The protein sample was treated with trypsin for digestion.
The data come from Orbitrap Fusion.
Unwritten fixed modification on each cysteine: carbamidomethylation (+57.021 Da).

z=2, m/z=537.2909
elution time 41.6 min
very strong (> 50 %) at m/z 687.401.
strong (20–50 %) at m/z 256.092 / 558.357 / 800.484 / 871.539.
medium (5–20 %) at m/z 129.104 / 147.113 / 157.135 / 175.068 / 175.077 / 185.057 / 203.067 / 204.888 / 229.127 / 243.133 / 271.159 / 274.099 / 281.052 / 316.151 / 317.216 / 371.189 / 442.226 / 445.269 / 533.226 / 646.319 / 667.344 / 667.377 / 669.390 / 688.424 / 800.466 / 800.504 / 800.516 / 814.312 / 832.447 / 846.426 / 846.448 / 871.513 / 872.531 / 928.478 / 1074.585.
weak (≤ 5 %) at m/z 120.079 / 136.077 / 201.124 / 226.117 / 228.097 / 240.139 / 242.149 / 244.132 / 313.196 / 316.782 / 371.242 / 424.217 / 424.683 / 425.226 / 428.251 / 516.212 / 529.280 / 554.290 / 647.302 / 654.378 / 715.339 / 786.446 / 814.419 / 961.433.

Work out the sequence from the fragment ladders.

The precursor at m/z 537.2909 with charge 2+ has a neutral mass of 1072.567 Da.

For the y series, read from the C-terminus and start from water plus a proton (19.018):
y1 147.113: +128.095 = K
y3 317.216: +170.103 = a gap consistent with A + V, or G + L/I
y4 445.269: +128.053 = Q
y5 558.357: +113.088 = L/I
y6 687.401: +129.044 = E
y7 800.484: +113.083 = L/I
y8 871.513: +71.029 = A
From the final y ion to the whole peptide (MH+): 202.06 = a gap consistent with A + M, or D + S

b series read N-terminus first; origin at a proton (1.007):
b2 203.067: +202.060 = a gap consistent with A + M, or D + S
b3 274.099: +71.032 = A

These singly charged ions give only part of the sequence: [gap 202.060]ALELQ[gap 170.103]K. Read L as L or I.

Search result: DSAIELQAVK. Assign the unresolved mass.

- DS: calculated 202.059, observed 202.060
- AV: calculated 170.106, observed 170.103
The peptide's calculated mass is 1072.576 Da.

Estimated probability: 99%
Fragment ions:
687.401 y6
256.092 b3-H2O
800.484 y7
558.357 y5
274.099 b3
185.057 b2-H2O
871.513 y8
669.390 y6-H2O
147.113 y1
445.269 y4
203.067 b2
317.216 y3
175.068 a2
371.189 int ELQ
442.226 int ELQA
243.133 int IE
242.149 int LQ
428.251 y4-NH3